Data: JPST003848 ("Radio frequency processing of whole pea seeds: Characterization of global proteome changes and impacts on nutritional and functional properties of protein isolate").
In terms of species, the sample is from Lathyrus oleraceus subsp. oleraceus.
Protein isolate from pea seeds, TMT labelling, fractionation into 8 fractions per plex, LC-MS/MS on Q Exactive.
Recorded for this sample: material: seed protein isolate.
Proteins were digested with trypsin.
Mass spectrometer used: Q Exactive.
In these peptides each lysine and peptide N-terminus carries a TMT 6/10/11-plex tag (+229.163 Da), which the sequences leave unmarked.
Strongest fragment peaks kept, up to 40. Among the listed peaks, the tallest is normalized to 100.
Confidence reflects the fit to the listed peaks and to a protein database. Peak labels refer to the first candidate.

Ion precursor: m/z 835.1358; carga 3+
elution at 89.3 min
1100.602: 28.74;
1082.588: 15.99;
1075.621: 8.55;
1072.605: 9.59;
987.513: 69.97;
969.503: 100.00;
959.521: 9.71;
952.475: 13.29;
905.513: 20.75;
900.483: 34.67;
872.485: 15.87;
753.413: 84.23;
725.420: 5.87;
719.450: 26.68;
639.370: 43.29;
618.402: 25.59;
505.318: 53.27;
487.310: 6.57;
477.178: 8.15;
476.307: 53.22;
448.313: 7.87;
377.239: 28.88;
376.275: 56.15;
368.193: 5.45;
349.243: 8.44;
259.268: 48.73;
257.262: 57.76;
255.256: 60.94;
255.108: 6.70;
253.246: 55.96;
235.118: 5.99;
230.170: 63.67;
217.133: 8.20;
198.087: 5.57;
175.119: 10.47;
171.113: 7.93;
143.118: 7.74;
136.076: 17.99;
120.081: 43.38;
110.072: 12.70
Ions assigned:
376.275: y1
505.318: y2
618.402: y3
719.450: y4
905.513: y6
1075.621: y8
377.239: b1
476.307: b2
639.370: b3
753.413: b4
900.483: b5
987.513: b6
1100.602: b7
487.310: y2-H2O
969.503: b6-H2O
1082.588: b7-H2O
349.243: a1
448.313: a2
725.420: a4
872.485: a5
959.521: a6
1072.605: a7
143.118: IG-CO internal
171.113: IG internal
120.081: immonium F
136.076: immonium Y
230.170: intact tag
Ranked matches:
1. FVYNFSIIGGTGLADTLEK | very strong
Modifications: only the fixed ones
Formula: C111[13C]8H185N23[15N]2O33
Error: +3.2 ppm
Matched intensity: 74%
Backbone bonds with an ion: 13 of 18
Precursor neutral mass: 2502.386 Da